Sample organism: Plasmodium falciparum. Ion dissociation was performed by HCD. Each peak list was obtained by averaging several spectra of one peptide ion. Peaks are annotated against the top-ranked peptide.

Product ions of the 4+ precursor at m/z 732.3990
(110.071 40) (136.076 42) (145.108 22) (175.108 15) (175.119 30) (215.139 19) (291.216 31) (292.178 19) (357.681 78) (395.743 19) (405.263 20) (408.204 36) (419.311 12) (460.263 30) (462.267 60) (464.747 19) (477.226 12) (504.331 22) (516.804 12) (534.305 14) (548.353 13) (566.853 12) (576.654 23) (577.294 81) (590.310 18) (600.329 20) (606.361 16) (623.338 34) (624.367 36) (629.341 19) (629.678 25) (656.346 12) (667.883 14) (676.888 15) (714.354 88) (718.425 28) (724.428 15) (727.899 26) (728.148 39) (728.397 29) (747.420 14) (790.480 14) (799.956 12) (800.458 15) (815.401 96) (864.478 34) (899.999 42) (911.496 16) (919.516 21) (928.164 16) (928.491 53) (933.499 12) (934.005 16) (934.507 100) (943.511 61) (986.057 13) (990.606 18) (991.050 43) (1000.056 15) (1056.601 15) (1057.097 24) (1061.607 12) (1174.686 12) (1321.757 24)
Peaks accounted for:
- Imm-H, 110.071
- Imm-Y, 136.076
- whole tag, 145.108
- y1, 175.119
- int(LT), 215.139
- y6++, 357.681
- b4++, 395.743
- y7++, 408.204
- b5++, 460.263
- y4, 462.267
- y8++, 464.747
- b6++, 516.804
- b2, 548.353
- b10+++, 576.654
- y5, 577.294
- y11++, 600.329
- b12+++, 629.341
- b12+++ isotope, 629.678
- y6, 714.354
- b8++, 718.425
- p-H2O++++, 727.899
- p-NH3++++, 728.148
- p-NH3++++ isotope, 728.397
- b4, 790.480
- b9++, 799.956
- b9++ isotope, 800.458
- y7, 815.401
- b10++, 864.478
- b11++, 899.999
- b5, 919.516
- y8, 928.491
- b12-H2O++, 934.507
- b12++, 943.511
- b13-H2O++, 991.050
- b13++, 1000.056
- b14++, 1056.601
- b14++ isotope, 1057.097
Possible peptides:
- (itraq4)-K(itraq4)MLEEIMK(itraq4)YEASILTHDSSIR - near certain
Chemical formula: C120[13C]9H216N31[15N]3O38S2; Calculated monoisotopic mass: 2925.5669 Da; Order taken from the database: K1-M2, L3-E4, M7-K8, S18-I20